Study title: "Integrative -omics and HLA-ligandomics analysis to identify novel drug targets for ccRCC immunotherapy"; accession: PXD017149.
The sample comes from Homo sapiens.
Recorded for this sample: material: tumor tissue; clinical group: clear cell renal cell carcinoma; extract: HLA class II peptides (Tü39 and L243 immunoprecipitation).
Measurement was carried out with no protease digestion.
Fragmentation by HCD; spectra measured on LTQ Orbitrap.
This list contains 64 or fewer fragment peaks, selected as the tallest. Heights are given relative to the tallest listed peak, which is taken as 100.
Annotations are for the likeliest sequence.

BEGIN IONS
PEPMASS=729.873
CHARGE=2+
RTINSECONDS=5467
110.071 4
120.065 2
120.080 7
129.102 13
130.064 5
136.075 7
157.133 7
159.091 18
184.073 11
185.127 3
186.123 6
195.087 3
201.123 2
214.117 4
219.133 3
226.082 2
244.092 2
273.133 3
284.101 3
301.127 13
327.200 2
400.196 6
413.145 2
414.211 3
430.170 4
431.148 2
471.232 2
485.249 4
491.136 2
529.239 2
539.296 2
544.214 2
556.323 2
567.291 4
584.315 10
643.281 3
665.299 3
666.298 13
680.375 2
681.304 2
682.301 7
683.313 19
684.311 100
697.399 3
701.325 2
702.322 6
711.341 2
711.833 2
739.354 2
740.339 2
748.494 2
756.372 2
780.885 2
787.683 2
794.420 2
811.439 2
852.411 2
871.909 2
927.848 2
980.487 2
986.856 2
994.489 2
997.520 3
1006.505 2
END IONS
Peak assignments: {"120.065": "y1", "219.133": "y2", "185.127": "b2", "485.249": "b4", "584.315": "b5", "697.399": "b6", "811.439": "b7", "997.520": "b8", "201.123": "y2-H2O", "567.291": "b5-NH3", "680.375": "b6-NH3", "794.420": "b7-NH3", "980.487": "b8-NH3", "157.133": "a2", "556.323": "a5", "159.091": "imm W"}
Peptide call: AIWNVINWENVT
Chance of being right: 99%
PTMs: none
Elemental formula: C68H99N17O19
Backbone bonds with an ion: 8 of 11